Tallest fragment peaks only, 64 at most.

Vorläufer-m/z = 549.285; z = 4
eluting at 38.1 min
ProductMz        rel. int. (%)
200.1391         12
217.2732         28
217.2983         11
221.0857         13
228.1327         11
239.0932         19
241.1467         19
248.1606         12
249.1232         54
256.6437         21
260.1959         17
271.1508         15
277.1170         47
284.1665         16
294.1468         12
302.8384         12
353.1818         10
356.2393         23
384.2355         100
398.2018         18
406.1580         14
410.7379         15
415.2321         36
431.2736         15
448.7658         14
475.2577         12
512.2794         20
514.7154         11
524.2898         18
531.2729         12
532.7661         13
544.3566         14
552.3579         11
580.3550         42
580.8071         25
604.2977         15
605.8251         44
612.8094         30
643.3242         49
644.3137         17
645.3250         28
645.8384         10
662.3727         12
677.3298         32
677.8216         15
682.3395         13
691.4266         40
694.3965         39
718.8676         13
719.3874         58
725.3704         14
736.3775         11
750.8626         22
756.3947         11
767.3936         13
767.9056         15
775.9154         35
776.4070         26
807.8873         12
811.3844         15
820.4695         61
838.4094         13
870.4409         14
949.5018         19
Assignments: 241.1467 (b4 2+); 271.1508 (b2); 277.1170 (y2-NH3); 294.1468 (y2); 356.2393 (a3); 384.2355 (b3); 552.3579 (a5); 580.3550 (b5); 580.8071 (y11-CH4SO 2+); 604.2977 (y16 3+); 612.8094 (y11 2+); 677.3298 (y12 2+); 682.3395 (y6); 694.3965 (b6); 718.8676 (y13-CH4SO 2+); 750.8626 (y13 2+); 776.4070 (b14-H2O 2+); 807.8873 (y14 2+)
Leading candidate: RNLPVNFEVARESGPPHM(ox)K [confident, 99%]
PTMs: oxidation on M18; Molecular formula: C95H152N30O28S; Explained intensity: 35%; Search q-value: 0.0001; From protein: Double-stranded RNA-binding protein Staufen homolog 1 (Stau1, Q9Z108); Residues: 108-126; Organism: Mus musculus; Residues the ladder does not order: R1-N2, V9-S13, G14-H17, M18-K19
Looks chimeric with: FEEFLQRK, charge 2, m/z 548.79; its peaks: 406.1580 (b3); 431.2736 (y3); 544.3566 (y4); 691.4266 (y5); 820.4695 (y6); 949.5018 (y7)

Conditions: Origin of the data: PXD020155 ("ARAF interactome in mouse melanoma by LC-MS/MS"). The biological source of the sample is Mus musculus. The sample: strain: NRAS-mutated mouse melanoma cells; material: cultured melanoma cells; medium: HAM F-12 with 10% fetal bovine serum; extract: anti-ARAF immunoprecipitation, on-bead tryptic digest. The protease used was trypsin. Data were collected with HCD fragmentation on Q Exactive HF-X.